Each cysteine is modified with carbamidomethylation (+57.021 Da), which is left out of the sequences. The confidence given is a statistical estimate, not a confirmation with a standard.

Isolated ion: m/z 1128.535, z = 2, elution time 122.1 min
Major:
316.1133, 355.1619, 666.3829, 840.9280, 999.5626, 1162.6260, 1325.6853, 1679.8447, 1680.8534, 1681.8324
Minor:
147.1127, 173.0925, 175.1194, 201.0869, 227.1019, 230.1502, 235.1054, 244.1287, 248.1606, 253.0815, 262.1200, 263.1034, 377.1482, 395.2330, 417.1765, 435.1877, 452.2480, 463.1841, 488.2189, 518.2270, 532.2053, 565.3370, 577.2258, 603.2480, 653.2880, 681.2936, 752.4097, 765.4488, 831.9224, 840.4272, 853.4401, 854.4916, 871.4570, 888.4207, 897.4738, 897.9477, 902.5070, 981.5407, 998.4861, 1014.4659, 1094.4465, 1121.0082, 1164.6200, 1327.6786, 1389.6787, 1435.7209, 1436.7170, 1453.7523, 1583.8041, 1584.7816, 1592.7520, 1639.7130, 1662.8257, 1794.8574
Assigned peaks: 147.1127 is y1+; 248.1606 is y2+; 395.2330 is y3+; 452.2480 is y4+; 565.3370 is y5+; 666.3829 is y6+; 765.4488 is y7+; 902.5070 is y8+; 999.5626 is y9+; 1162.6260 is y10+; 1325.6853 is y11+; 1453.7523 is y12+; 1679.8447 is y14+; 840.4272 is y14++; 201.0869 is b2+; 316.1133 is b3+; 463.1841 is b4+; 577.2258 is b5+; 1094.4465 is b9+; 230.1502 is y2-H2O+; 981.5407 is y9-H2O+; 1435.7209 is y12-H2O+; 1436.7170 is y12-NH3+; 1662.8257 is y14-NH3+; 831.9224 is y14-NH3++; 173.0925 is a2+; 435.1877 is a4+; 227.1019 is internal PE; 262.1200 is internal FN; 263.1034 is internal DF; 355.1619 is internal PEQ; 377.1482 is internal DFN; 518.2270 is internal PEQY; 840.9280 is y14++ isotope; 1680.8534 is y14+ isotope
Candidates, best first: {"AEDFNPEQYYPHVTLGFTK": "confident, 99%"}
Modifications: none
Elemental formula: C105H146N24O32
Monoisotopic mass: 2255.0535 Da
Protein match: Swiss Army Knife 2H phosphoesterase domain-containing protein (Bd2054, Q6MLF7)
Protein positions: 163-181
Measured neutral mass: 2255.055 Da
Order taken from the database: A1-E2, P6-E7

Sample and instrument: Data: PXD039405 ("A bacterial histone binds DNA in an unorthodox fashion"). The sample: organism: Bdellovibrio bacteriovorus; material: cells; extract: whole cell extract; method: Q Exactive, HCD, 120 min gradient. Proteins were subjected to digestion with trypsin. Which fragmentation method? HCD.